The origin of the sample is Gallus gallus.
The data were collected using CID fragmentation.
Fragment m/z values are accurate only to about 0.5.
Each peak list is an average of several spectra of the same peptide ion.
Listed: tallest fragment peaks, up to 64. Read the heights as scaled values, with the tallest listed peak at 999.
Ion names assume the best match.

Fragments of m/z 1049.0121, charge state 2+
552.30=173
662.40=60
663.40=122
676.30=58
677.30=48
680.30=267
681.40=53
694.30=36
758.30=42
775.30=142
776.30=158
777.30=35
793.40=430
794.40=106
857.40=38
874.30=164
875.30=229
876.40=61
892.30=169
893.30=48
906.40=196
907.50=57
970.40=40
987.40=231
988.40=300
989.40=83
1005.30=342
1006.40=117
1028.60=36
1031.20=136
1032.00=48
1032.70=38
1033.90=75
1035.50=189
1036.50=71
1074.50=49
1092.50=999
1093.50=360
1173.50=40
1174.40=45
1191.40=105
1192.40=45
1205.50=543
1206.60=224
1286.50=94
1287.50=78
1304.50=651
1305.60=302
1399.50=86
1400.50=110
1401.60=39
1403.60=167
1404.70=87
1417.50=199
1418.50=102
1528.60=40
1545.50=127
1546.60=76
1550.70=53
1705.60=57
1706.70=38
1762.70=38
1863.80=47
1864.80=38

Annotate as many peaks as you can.
552.30 y5
680.30 y6
906.40 y8
1035.50 y9
1092.50 y10
1205.50 y11
1403.60 y13
1550.70 y14
694.30 b6
892.30 b8
1005.30 b9
1191.40 b11
1417.50 b13
1545.50 b14
1705.60 b15
1762.70 b16
1074.50 y10-H2O
676.30 b6-H2O
874.30 b8-H2O
875.30 b8-NH3
987.40 b9-H2O
988.40 b9-NH3
1173.50 b11-H2O
1174.40 b11-NH3
1399.50 b13-H2O
1400.50 b13-NH3
1528.60 b14-NH3
775.30 b7-H2O or y7-H2O
776.30 b7-NH3 or y7-NH3
793.40 y7 or b7
1286.50 b12-H2O or y12-H2O
1304.50 y12 or b12
681.40 y6 iso1
876.40 b8-NH3 iso1
893.30 b8 iso1
907.50 y8 iso1
989.40 b9-NH3 iso1
1006.40 b9 iso1
1036.50 y9 iso1
1093.50 y10 iso1
1192.40 b11 iso1
1206.60 y11 iso1
1401.60 b13-NH3 iso1
1404.70 y13 iso1
1418.50 b13 iso1
1546.60 b14 iso1
1706.70 b15 iso1

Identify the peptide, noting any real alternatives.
{"NTDDTFVVIGEIIQC[Carbamidomethyl]GTSK": "99%"}

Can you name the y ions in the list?
y5, y6, y8, y9, y10, y11, y13 and y14.

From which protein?
Mucin-5B (MUC5B, Q98UI9), residues 429 to 447.